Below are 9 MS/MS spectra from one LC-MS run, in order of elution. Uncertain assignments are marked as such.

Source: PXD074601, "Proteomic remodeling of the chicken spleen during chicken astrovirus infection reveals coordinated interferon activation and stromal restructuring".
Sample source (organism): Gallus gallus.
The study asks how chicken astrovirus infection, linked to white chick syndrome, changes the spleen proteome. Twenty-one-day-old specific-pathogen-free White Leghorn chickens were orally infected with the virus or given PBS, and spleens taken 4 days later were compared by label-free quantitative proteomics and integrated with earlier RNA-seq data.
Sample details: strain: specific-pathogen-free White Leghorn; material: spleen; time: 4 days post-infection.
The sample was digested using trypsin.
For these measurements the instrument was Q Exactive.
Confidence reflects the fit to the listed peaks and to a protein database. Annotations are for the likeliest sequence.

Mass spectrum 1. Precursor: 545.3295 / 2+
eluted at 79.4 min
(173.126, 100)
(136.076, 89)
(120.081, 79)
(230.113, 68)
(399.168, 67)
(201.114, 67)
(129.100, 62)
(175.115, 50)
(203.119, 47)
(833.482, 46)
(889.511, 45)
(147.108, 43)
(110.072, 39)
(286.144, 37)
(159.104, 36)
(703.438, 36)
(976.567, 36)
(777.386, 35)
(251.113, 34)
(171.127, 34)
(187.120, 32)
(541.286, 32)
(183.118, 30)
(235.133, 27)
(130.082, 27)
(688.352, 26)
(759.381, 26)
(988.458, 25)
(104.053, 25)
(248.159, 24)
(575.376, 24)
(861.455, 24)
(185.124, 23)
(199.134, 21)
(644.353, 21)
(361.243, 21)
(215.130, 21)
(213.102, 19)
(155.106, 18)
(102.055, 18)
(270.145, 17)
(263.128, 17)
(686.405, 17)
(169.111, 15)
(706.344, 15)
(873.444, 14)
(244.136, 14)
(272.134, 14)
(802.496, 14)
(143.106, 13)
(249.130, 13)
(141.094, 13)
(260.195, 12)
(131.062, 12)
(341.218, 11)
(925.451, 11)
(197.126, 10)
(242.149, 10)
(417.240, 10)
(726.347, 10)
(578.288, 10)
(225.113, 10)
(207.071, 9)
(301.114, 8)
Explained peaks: 173.13 (a2); 248.16 (y2); 270.15 (b3-H2O); 361.24 (y3); 575.38 (y5); 686.41 (y6-NH3); 703.44 (y6); 802.50 (y7); 976.57 (y9)
Peptide: LSSVQTLLTK
ID confidence: 95%
Modified residues: none | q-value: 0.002

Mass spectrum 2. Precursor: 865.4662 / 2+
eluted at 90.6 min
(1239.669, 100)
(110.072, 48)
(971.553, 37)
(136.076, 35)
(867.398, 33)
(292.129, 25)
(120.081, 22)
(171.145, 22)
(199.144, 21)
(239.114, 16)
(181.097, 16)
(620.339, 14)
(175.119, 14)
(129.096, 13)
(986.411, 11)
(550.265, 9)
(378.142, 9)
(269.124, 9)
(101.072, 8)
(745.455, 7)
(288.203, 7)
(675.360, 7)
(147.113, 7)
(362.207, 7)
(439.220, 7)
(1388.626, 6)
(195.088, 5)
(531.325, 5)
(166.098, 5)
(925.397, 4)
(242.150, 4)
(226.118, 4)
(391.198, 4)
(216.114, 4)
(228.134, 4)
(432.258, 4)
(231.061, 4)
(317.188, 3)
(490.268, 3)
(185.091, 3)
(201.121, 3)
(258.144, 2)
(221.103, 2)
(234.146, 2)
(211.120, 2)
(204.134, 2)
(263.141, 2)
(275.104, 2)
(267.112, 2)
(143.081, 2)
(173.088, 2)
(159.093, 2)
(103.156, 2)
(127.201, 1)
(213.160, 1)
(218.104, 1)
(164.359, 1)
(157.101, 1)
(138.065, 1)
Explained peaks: 101.07 (Imm-Q); 136.08 (Imm-Y); 175.12 (y1); 199.14 (b2); 213.16 (int IV); 226.12 (int QP); 258.14 (int SVA); 263.14 (int VY); 269.12 (int PGN); 292.13 (int YQ); 362.21 (b3); 391.20 (int VYQ); 432.26 (y4); 490.27 (b4); 531.33 (y5); 620.34 (y12++); 675.36 (y13-H2O++); 745.46 (y7); 971.55 (y9); 1239.67 (y12)
Peptide: VVYQPGNPETIVSVAR with an M+1 precursor
ID confidence: 99%
Modified residues: none | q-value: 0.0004

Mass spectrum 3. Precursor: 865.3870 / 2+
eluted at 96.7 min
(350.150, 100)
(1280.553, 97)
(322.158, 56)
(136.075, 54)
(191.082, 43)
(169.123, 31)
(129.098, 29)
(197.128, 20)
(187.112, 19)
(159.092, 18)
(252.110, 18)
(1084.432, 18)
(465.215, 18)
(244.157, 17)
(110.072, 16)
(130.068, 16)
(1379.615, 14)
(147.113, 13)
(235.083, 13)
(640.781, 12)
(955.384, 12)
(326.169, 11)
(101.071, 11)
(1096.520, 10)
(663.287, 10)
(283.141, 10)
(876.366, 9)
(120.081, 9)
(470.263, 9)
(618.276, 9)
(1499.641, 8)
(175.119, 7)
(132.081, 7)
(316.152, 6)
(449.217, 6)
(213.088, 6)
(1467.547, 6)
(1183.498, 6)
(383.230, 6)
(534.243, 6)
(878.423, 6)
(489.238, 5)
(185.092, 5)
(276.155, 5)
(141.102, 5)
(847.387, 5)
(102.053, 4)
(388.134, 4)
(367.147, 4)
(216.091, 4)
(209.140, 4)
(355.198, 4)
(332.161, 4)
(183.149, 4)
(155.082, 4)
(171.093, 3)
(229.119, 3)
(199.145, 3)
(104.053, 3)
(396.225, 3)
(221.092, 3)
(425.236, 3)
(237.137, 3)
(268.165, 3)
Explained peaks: 136.08 (Imm-Y); 147.11 (y1); 159.09 (Imm-W); 197.13 (int VP); 229.12 (int VE); 276.16 (y2); 322.16 (a2); 326.17 (int PVE); 350.15 (b2); 388.13 (int EEE); 449.22 (b3); 534.24 (y4); 618.28 (int PVEYE); 640.78 (y10++); 663.29 (y5); 955.38 (y7); 1084.43 (y8); 1183.50 (y9); 1280.55 (y10); 1379.62 (y11)
Peptide: YWVPVEYEEEEEK with an M+1 precursor
ID confidence: 99%
Modified residues: none | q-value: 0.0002

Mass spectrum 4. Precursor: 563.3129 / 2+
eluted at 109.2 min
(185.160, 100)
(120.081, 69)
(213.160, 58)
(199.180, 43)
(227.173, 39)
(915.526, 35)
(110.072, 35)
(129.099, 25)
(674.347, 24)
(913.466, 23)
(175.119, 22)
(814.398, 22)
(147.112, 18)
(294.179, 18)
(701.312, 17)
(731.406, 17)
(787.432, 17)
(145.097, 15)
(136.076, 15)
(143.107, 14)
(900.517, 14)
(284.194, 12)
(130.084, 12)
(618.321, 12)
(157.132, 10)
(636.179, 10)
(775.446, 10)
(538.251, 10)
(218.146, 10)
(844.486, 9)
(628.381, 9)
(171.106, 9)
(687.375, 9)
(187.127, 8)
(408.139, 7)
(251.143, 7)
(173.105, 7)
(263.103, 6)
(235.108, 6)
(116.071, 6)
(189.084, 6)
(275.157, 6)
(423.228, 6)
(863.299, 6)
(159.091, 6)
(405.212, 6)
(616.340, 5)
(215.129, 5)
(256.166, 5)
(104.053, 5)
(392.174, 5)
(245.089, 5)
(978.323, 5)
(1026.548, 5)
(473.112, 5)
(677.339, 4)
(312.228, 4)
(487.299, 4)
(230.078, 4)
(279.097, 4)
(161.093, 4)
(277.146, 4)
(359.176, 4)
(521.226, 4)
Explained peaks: 120.08 (Imm-F); 130.08 (y1-NH3); 136.08 (Imm-Y); 147.11 (y1); 213.16 (b2); 294.18 (y2); 312.23 (b3); 405.21 (y3-H2O); 408.14 (int YDE); 423.23 (y3); 521.23 (y4-NH3); 538.25 (y4); 701.31 (y5); 814.40 (y6); 913.47 (y7); 1026.55 (y8)
Peptide: VLVLYDEFK
ID confidence: 99%
Modified residues: none | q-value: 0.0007

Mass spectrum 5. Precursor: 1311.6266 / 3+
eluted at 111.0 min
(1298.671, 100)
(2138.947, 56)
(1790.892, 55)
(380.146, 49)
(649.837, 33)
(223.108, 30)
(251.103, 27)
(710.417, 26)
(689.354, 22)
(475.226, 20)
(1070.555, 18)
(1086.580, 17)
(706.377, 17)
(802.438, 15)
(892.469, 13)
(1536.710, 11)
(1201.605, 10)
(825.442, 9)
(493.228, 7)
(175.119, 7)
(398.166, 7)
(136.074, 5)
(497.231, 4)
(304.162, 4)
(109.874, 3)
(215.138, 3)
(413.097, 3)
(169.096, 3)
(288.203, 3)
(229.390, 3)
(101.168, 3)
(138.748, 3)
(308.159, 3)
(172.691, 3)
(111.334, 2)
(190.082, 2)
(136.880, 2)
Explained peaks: 136.07 (Imm-Y); 175.12 (y1); 288.20 (y2); 649.84 (y10++); 1298.67 (y10)
Peptide: VNGSSHAENIQGAGGSPVSWEHFFHSLMLYHEHLR with an M+2 precursor
ID confidence: 50%
Runners-up: VN[+0.9840]GSSHAENIQGAGGSPVSWEHFFHSLMLYHEHLR with an M+1 precursor, probability 5%; something unlisted, probability 45%

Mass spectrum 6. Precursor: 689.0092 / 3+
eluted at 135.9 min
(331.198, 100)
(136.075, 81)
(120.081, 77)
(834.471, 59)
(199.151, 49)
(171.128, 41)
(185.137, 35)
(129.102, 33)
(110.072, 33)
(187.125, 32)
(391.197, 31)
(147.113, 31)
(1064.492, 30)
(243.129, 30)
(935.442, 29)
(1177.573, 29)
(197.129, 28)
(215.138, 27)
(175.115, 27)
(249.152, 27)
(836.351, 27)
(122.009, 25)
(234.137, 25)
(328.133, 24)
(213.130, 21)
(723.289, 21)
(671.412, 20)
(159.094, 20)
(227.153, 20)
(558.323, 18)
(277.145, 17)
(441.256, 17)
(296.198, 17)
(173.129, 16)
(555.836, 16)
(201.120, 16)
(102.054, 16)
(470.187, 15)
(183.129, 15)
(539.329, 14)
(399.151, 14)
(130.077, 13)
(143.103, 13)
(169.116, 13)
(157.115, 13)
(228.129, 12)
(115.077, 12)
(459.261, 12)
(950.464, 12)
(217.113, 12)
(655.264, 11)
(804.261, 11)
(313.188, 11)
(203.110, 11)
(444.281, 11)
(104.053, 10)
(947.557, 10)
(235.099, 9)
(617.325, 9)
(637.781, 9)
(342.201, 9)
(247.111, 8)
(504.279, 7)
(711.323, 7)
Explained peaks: 129.10 (y1-H2O); 136.08 (Imm-Y); 147.11 (y1); 197.13 (b2-H2O); 215.14 (b2); 296.20 (b3-H2O); 313.19 (y3-H2O); 331.20 (y3); 391.20 (int YLN); 399.15 (int PDDA); 444.28 (y4); 470.19 (int PDDAA); 504.28 (int IYLN); 558.32 (y5); 671.41 (y6); 834.47 (y7); 947.56 (y8); 950.46 (b10-H2O)
Peptide: LTVPDDAAANC[+45.9877]IYLNIPSK with an M+1 precursor
ID confidence: 90%
Modified residues: methylthio (MMTS) blocking on C11 | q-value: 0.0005

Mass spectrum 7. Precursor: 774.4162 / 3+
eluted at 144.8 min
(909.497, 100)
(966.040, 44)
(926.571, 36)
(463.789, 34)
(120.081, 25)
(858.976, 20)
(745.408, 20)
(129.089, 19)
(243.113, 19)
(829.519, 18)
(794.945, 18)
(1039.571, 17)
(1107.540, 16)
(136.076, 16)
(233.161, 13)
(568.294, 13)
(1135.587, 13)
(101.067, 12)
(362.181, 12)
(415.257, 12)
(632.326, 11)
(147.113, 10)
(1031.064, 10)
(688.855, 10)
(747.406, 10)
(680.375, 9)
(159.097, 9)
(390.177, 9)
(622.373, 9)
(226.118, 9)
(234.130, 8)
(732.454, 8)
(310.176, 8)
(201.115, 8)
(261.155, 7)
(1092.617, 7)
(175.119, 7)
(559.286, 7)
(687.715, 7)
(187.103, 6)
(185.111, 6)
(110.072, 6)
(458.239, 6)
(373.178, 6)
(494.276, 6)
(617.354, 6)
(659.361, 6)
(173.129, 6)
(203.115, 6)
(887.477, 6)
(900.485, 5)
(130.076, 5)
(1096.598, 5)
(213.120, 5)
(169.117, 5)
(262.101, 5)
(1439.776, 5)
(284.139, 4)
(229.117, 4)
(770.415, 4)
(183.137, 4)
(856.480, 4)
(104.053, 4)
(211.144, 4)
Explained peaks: 120.08 (Imm-F); 175.12 (y1); 226.12 (int PGA); 229.12 (int DL); 243.11 (b3); 362.18 (a4); 390.18 (b4); 632.33 (y12++); 680.38 (y6); 745.41 (y14++); 794.95 (y15++); 858.98 (y16++); 900.49 (y17-H2O++); 909.50 (y17++); 966.04 (y18++); 1031.06 (y19-NH3++); 1039.57 (y19++); 1096.60 (y20++); 1107.54 (y11)
Peptide: GANFITQVLLRPGASDLTGSFR with an M+1 precursor
ID confidence: 99%
Modified residues: none | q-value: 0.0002

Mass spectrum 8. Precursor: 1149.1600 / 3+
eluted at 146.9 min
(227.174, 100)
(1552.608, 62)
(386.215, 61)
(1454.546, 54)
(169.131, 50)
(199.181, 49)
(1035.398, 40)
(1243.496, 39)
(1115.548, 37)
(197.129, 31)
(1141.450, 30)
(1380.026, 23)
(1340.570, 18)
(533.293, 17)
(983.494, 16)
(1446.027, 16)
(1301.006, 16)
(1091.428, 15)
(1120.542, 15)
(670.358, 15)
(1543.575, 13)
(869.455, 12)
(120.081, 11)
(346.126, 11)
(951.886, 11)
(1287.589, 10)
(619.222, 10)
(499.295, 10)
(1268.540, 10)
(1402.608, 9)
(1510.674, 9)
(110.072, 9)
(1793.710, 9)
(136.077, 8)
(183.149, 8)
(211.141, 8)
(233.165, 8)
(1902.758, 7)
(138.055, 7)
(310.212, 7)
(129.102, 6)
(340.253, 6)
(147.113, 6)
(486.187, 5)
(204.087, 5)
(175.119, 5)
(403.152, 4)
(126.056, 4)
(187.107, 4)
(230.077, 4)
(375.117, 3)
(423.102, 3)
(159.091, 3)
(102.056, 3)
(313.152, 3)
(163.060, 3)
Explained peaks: 102.06 (Imm-E); 110.07 (Imm-H); 120.08 (Imm-F); 129.10 (y1-H2O); 136.08 (Imm-Y); 147.11 (y1); 169.13 (int PV-CO); 183.15 (int LP-CO); 197.13 (int PV); 199.18 (a2); 211.14 (int LP); 227.17 (b2); 230.08 (int DN); 310.21 (int LPV); 340.25 (b3); 346.13 (int PVC[+45.9877]); 533.29 (y5); 619.22 (int PVC[+45.9877]GTD); 670.36 (y6); 869.46 (y8); 951.89 (y17++); 983.49 (y9); 1035.40 (y28+++); 1120.54 (y10); 1141.45 (y20++); 1243.50 (y22++); 1301.01 (y23++); 1340.57 (y12); 1380.03 (y25++); 1446.03 (y26-NH3++); 1454.55 (y26++); 1510.67 (y14); 1543.58 (y28-H2O++); 1552.61 (y28++); 1902.76 (y17)
Peptide: ILLPVC[+45.9877]GTDGFTYDNEC[+45.9877]GIC[+45.9877]AHNAQHGTEVK with an M+2 precursor
ID confidence: 99%
Modified residues: methylthio (MMTS) blocking on C6, methylthio (MMTS) blocking on C17 and methylthio (MMTS) blocking on C20 | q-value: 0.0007

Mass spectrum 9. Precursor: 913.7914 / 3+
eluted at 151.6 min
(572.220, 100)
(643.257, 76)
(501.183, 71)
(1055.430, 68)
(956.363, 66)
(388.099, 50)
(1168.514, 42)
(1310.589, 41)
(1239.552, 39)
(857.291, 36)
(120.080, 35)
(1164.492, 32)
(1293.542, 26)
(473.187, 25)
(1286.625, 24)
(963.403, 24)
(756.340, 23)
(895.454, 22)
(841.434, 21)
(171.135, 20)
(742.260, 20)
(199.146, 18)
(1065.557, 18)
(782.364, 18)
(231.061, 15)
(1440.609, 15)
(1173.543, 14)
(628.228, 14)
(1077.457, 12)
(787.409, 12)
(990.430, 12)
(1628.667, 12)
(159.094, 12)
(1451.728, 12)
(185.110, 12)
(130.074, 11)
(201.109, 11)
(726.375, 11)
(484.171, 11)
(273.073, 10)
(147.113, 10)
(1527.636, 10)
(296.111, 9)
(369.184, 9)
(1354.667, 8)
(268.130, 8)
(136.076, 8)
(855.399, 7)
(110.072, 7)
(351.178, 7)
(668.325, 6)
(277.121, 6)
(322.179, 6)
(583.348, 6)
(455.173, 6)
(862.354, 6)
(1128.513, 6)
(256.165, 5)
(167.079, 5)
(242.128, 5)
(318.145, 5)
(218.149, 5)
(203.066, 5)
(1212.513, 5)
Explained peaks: 110.07 (Imm-H); 120.08 (Imm-F); 147.11 (y1); 218.15 (y2); 668.33 (y6); 726.38 (y14++); 782.36 (y7); 862.35 (b7); 895.45 (y8); 963.40 (b8); 1065.56 (y10); 1173.54 (b10); 1286.63 (b11); 1354.67 (y13); 1451.73 (y14)
Peptide: C[+45.9877]DFITVHTPLLPSTTGLLNDSTFAK with an M+2 precursor
ID confidence: 90%
Modified residues: methylthio (MMTS) blocking on C1 | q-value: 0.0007